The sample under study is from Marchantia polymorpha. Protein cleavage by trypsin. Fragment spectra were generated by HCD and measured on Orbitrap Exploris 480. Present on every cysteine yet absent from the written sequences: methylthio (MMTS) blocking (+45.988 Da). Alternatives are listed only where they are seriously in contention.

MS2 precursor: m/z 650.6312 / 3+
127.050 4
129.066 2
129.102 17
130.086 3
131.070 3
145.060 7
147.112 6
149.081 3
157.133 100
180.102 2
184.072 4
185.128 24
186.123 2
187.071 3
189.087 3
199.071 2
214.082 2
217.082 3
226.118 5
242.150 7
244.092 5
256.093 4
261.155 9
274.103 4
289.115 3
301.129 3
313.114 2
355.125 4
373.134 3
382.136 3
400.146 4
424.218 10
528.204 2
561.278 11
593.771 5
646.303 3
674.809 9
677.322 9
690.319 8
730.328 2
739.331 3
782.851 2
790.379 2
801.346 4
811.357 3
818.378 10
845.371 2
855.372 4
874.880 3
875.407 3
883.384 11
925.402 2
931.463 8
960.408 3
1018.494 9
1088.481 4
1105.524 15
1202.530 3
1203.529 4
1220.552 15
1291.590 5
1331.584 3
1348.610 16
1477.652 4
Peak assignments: 147.112 is y1, 261.155 is y2, 424.218 is y3, 561.278 is y4, 690.319 is y5, 818.378 is y6, 931.463 is y7, 1018.494 is y8, 1105.524 is y9, 1220.552 is y10, 1291.590 is y11, 646.303 is y11^2, 1348.610 is y12, 674.809 is y12^2, 1477.652 is y13, 739.331 is y13^2, 782.851 is y14^2, 811.357 is y15^2, 883.384 is y17^2, 185.128 is b2, 242.150 is b3, 129.102 is y1-18, 130.086 is y1-17, 801.346 is y6-17, 1203.529 is y10-17, 1331.584 is y12-17, 157.133 is a2, 127.050 is GS-18 internal, 129.066 is GA internal, 145.060 is GS internal, 187.071 is EG internal, 189.087 is SE-28 internal, 199.071 is SE-18 internal, 217.082 is SE internal, 244.092 is GAD internal, 256.093 is GSE-18 internal, 274.103 is GSE internal, 289.115 is GSGS internal, 301.129 is HY internal, 373.134 is EGAD internal
Proposed peptides:
* AIGSGSEGADSSLQEHYNK [very high, 99%]
Molecular formula: C80H124N24O33 | Calculated monoisotopic mass: 1948.8763 Da | Precursor mass error: -2.3 ppm | Matched intensity: 82% | Bond coverage: 17 of 18 | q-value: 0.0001 | Precursor neutral mass: 1948.872 Da